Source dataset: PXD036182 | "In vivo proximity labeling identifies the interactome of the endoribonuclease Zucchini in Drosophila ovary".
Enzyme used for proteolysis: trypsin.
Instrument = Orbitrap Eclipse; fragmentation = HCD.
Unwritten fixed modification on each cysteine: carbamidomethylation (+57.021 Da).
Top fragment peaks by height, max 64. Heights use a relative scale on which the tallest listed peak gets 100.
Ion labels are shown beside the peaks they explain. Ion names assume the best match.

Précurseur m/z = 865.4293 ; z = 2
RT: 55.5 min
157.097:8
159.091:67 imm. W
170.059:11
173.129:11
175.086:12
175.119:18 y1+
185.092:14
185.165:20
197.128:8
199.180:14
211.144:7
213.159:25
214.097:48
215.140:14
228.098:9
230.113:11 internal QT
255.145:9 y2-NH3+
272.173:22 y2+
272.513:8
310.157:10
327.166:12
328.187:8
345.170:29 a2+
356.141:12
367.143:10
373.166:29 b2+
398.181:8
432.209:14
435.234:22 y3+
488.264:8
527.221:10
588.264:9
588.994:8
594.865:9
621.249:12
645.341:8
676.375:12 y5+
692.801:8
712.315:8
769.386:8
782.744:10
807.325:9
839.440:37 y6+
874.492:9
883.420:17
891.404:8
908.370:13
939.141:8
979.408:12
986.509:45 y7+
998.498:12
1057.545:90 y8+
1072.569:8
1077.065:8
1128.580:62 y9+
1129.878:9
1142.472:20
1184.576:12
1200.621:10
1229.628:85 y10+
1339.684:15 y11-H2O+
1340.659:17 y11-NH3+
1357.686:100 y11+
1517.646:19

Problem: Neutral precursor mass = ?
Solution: 1728.844 Da, which is the difference m/z − 1.00728 multiplied by 2.

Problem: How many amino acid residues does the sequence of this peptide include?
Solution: The peptide has 13 residues.

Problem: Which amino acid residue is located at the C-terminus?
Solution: Arginine [R].

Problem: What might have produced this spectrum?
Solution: WWQTAAFYQIYPR
Chance of being right: 0.99
Not ruled out: -

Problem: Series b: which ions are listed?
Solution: b2.